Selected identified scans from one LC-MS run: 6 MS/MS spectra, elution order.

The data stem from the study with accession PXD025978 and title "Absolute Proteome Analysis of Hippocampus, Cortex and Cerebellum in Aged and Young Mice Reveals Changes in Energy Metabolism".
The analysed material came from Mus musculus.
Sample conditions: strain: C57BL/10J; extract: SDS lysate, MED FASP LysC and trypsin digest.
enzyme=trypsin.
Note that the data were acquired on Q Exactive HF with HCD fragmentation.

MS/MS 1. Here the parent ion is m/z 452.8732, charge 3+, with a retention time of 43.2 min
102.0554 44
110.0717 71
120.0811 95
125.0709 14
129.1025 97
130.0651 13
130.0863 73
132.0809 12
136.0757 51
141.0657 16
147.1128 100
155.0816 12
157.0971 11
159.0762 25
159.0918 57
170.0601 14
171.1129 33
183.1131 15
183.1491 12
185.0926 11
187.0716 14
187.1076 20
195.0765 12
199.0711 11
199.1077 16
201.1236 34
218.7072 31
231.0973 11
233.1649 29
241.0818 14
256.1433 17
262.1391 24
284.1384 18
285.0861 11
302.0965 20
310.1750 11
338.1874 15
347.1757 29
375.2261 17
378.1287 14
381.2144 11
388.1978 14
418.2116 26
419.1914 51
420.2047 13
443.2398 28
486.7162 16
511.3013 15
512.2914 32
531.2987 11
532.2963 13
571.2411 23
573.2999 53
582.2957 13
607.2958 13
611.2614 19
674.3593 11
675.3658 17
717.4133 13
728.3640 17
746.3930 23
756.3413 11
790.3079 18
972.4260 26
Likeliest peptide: TPWDETDHIDK
Posterior probability: 99%
Lower-ranked matches: none
Modified residues: none; Formula: C59H85N15O22; Precursor error: -1.2 ppm; Measured neutral mass: 1355.598 Da
Peak identities: 147.1128 = y1, 262.1391 = y2, 375.2261 = y3, 728.3640 = y6, 972.4260 = y8, 486.7162 = y8^2, 419.1914 = y10^3, 199.1077 = b2, 129.1025 = y1-18, 130.0863 = y1-17, 420.2047 = y7-18^2, 571.2411 = y9-17^2, 171.1129 = a2, 102.0554 = imm. E, 110.0717 = imm. H, 159.0918 = imm. W

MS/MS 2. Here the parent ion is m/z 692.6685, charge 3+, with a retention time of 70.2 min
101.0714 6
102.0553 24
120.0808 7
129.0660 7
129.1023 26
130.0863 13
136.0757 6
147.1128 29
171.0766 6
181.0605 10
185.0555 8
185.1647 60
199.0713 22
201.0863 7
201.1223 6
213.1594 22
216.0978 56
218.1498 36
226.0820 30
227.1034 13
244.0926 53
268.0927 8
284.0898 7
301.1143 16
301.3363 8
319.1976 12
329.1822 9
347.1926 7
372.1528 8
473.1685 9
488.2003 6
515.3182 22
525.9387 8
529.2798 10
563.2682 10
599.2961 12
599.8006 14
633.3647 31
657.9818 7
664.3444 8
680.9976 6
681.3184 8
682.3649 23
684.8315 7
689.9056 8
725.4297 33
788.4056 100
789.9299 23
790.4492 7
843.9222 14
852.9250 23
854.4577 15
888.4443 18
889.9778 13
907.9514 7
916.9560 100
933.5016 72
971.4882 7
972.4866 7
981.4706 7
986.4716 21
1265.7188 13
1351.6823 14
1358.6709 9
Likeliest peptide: NEGAEPDLIRSSLMSEEAK
Posterior probability: 99%
Lower-ranked matches: none
Modified residues: none; Formula: C85H142N24O34S; Precursor error: -0.2 ppm; Measured neutral mass: 2074.984 Da
Peak identities: 147.1128 = y1, 218.1498 = y2, 347.1926 = y3, 563.2682 = y5, 682.3649 = y12^2, 788.4056 = y14^2, 852.9250 = y15^2, 888.4443 = y16^2, 916.9560 = y17^2, 244.0926 = b2, 301.1143 = b3, 372.1528 = b4, 129.1023 = y1-18, 130.0863 = y1-17, 201.1223 = y2-17, 329.1822 = y3-18, 843.9222 = y15-18^2, 907.9514 = y17-18^2, 226.0820 = b2-18, 284.0898 = b3-17, 216.0978 = a2, 101.0714 = internal-GA-28, 129.0660 = internal-GA, 201.0863 = internal-AE, 227.1034 = internal-EP, 102.0553 = imm. E

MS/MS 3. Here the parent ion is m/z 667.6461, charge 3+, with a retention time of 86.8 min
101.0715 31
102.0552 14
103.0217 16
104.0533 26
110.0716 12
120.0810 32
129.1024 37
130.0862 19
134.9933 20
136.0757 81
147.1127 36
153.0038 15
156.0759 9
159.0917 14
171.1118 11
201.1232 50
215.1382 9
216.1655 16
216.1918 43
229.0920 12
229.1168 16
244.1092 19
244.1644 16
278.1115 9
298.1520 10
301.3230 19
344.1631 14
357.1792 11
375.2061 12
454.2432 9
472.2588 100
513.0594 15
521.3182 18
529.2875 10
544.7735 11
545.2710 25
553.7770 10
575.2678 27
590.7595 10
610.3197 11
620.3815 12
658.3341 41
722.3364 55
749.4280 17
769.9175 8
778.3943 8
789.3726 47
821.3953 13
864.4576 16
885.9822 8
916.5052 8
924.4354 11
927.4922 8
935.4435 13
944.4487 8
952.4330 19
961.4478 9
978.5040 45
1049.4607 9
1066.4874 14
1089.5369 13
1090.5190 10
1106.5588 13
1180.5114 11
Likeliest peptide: QRLMEMYNNVFCPPMK
Posterior probability: 99%
Lower-ranked matches: none
Modified residues: none; Formula: C87H137N23O23S4; Precursor error: +1.2 ppm; Measured neutral mass: 1999.916 Da
Peak identities: 147.1127 = y1, 375.2061 = y3, 472.2588 = y4, 575.2678 = y5, 722.3364 = y6, 821.3953 = y7, 935.4435 = y8, 529.2875 = b4, 658.3341 = b5, 789.3726 = b6, 952.4330 = b7, 1066.4874 = b8, 1180.5114 = b9, 590.7595 = b9^2, 129.1024 = y1-18, 130.0862 = y1-17, 1049.4607 = b8-17, 101.0715 = a1, 924.4354 = a7, 229.0920 = internal-NN, 278.1115 = internal-YN, 102.0552 = imm. E, 104.0533 = imm. M, 120.0810 = imm. F, 136.0757 = imm. Y

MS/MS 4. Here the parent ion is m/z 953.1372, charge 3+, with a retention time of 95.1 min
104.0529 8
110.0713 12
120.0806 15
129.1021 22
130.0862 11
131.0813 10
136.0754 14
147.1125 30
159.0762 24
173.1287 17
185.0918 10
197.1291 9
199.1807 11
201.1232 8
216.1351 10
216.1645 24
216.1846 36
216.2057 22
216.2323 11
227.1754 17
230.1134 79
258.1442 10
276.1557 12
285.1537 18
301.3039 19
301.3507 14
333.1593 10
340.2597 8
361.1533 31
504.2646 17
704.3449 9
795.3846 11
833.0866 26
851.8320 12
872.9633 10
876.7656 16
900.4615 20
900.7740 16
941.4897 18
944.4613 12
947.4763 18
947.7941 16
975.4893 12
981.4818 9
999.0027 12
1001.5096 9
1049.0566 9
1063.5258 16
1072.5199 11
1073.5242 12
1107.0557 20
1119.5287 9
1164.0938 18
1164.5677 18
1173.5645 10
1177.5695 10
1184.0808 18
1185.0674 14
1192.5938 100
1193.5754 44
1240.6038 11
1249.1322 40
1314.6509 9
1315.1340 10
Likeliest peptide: SAAMLGNSEDHTALSRALSQLAEVEEK
Posterior probability: 99%
Lower-ranked matches: none
Modified residues: none; Formula: C118H197N35O45S; Precursor error: -0.9 ppm; Measured neutral mass: 2856.390 Da
Peak identities: 147.1125 = y1, 276.1557 = y2, 504.2646 = y4, 704.3449 = y6, 872.9633 = y16^2, 999.0027 = y18^2, 1063.5258 = y19^2, 1107.0557 = y20^2, 1192.5938 = y22^2, 1249.1322 = y23^2, 1314.6509 = y24^2, 876.7656 = y24^3, 159.0762 = b2, 230.1134 = b3, 361.1533 = b4, 1177.5695 = b23^2, 129.1021 = y1-18, 130.0862 = y1-17, 258.1442 = y2-18, 1184.0808 = y22-17^2, 1240.6038 = y23-17^2, 131.0813 = a2, 333.1593 = a4, 173.1287 = internal-LS-28, 201.1232 = internal-LS, 285.1537 = internal-LGN, 104.0529 = imm. M, 110.0713 = imm. H

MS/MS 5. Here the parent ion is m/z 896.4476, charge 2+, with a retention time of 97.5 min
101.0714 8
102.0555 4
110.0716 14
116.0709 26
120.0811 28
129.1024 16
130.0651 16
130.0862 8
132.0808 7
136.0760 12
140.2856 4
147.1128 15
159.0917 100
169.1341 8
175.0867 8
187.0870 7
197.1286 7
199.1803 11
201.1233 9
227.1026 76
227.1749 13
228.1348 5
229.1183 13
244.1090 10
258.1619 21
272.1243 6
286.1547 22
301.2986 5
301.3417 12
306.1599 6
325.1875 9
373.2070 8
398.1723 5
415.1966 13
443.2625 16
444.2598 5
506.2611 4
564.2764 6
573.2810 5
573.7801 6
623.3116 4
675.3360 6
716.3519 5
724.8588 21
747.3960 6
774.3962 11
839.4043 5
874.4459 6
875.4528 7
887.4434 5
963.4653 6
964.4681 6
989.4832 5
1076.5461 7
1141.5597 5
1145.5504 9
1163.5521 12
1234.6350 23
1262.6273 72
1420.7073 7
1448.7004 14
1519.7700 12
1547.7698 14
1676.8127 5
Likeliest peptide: GWFGARVTNSSVWVEP
Posterior probability: 99%
Lower-ranked matches: none
Modified residues: none; Formula: C83H118N22O23; Precursor error: +3.7 ppm; Measured neutral mass: 1790.881 Da
Peak identities: 116.0709 = y1, 716.3519 = y6, 244.1090 = b2, 675.3360 = b6, 774.3962 = b7, 875.4528 = b8, 989.4832 = b9, 1076.5461 = b10, 1163.5521 = b11, 1262.6273 = b12, 1448.7004 = b13, 724.8588 = b13^2, 1547.7698 = b14, 1676.8127 = b15, 227.1026 = y2-18, 1145.5504 = b11-18, 573.2810 = b11-18^2, 573.7801 = b11-17^2, 623.3116 = b12-17^2, 1234.6350 = a12, 1420.7073 = a13, 1519.7700 = a14, 887.4434 = precursor-18^2, 201.1233 = internal-VT, 229.1183 = internal-VE, 258.1619 = internal-VW-28, 286.1547 = internal-VW, 415.1966 = internal-WVE, 102.0555 = imm. E, 120.0811 = imm. F, 159.0917 = imm. W

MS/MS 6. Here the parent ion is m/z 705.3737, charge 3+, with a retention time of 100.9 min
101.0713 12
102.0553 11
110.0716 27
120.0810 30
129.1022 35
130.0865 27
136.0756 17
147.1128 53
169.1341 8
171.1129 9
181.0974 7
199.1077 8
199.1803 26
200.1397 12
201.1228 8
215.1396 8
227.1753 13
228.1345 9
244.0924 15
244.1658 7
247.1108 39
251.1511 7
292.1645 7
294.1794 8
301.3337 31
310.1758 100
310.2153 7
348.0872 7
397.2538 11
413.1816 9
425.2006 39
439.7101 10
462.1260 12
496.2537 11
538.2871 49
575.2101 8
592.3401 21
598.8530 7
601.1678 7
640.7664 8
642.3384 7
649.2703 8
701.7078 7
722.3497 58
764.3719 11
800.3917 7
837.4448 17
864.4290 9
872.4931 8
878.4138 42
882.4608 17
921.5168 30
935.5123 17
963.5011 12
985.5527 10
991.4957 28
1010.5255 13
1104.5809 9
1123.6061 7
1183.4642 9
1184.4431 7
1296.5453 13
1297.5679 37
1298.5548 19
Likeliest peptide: TRPFFDNLLQDELQHLK
Posterior probability: 90%
Lower-ranked matches: none
Modified residues: none; Formula: C96H148N26O28; Precursor error: +1.7 ppm; Measured neutral mass: 2113.099 Da
Peak identities: 147.1128 = y1, 397.2538 = y3, 882.4608 = y7, 1010.5255 = y8, 1123.6061 = y9, 764.3719 = b6, 878.4138 = b7, 439.7101 = b7^2, 991.4957 = b8, 496.2537 = b8^2, 1104.5809 = b9, 129.1022 = y1-18, 130.0865 = y1-17, 963.5011 = a8, 101.0713 = imm. Q, 102.0553 = imm. E, 110.0716 = imm. H, 120.0810 = imm. F